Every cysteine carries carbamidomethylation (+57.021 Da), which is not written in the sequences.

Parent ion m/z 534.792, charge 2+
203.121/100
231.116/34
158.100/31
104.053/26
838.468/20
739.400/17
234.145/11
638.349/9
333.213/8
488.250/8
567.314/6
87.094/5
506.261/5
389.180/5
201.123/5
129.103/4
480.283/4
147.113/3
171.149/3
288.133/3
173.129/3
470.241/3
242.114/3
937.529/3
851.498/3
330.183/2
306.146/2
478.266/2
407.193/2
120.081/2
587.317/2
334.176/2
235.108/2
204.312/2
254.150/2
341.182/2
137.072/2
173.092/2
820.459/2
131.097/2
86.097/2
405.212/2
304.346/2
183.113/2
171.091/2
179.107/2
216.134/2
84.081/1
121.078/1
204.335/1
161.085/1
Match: MVVTASFVSK
Chance of being right: 0.99
Also possible: none
PTMs: none | Molecular formula: C48H81N11O14S | Calculated mass: 1067.5685 Da | Bond coverage: 9 of 9 | Protein: Transglutaminase (AGAP009099, D2K8K8) | Residues: 725-734 | Protein's organism: Anopheles gambiae | Precursor neutral mass: 1067.569 Da | Stretches of unproven order: none
Labelled peaks:
y1+ 147.113
y2+ 234.145
y3+ 333.213
y4+ 480.283
y5+ 567.314
y6+ 638.349
y7+ 739.400
y8+ 838.468
y9+ 937.529
b2+ 231.116
b3+ 330.183
y1-H2O+ 129.103
y2-H2O+ 216.134
y8-H2O+ 820.459
a2+ 203.121
internal TA 173.092
internal VT-CO 173.129
internal VT-H2O 183.113
internal VT 201.123
internal SF 235.108
internal ASF-H2O 288.133
internal ASF 306.146
internal SFV 334.176
internal ASFV 405.212
internal TASF 407.193
imm(K-NH3) 84.081
imm(M) 104.053
imm(F) 120.081

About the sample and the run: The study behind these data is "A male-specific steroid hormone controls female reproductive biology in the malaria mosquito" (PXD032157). organism=Anopheles gambiae str. PEST. Sample details: material: female atrium (lower reproductive tract); treatment: mated to unlabelled male; time: 24 hours post-mating; extract: pellet (insoluble fraction). The digestion used trypsin. How were the spectra acquired? On Q Exactive HF, using HCD.